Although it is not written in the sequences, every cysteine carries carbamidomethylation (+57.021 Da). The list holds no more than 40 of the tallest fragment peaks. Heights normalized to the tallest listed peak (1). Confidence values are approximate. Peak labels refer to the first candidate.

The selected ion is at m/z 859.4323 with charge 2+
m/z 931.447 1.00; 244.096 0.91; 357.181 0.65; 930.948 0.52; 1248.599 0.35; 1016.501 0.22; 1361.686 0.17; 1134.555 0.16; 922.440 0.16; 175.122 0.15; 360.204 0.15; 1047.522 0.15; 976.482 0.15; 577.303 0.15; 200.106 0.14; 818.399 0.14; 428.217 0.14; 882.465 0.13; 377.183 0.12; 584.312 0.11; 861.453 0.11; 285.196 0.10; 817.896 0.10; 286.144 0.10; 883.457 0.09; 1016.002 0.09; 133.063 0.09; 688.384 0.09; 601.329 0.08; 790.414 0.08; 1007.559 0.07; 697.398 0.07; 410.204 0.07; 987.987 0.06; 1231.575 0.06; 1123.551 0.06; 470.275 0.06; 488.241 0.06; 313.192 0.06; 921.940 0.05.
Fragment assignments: y1 +R (175.122) | y3 +SD (377.183) | y5 +SI (577.303) | y7 +NV (790.414) | y8 +A (861.453) | y9 +D (976.482) | y10 +A (1047.522) | y11 +S (1134.555) | y12 +N (1248.599) | y13 +I (1361.686) | b2 +DQ (244.096) | b3 +I (357.181) | b5 +IN (584.312) | y12-NH3 (1231.575) | b11-H2O (1123.551)
Proposed peptide: DQIINSADANVSISDR
Probability correct: 0.99
Runners-up: n/a
Mods: none
Chemical formula: C69H116N22O29
Theoretical neutral mass: 1716.8279 Da
Backbone bonds with an ion: 11 of 15
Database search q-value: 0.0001
Stretches of unproven order: D1-Q2, N10-V11, S12-I13, S14-D15

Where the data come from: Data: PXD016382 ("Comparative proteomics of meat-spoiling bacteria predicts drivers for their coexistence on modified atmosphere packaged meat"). Recorded for this sample: material: bacterial cells; medium: meat simulation medium; time: exponential growth phase. Digestion protease: trypsin. Mass spectrometer Q Exactive HF-X, fragmentation HCD.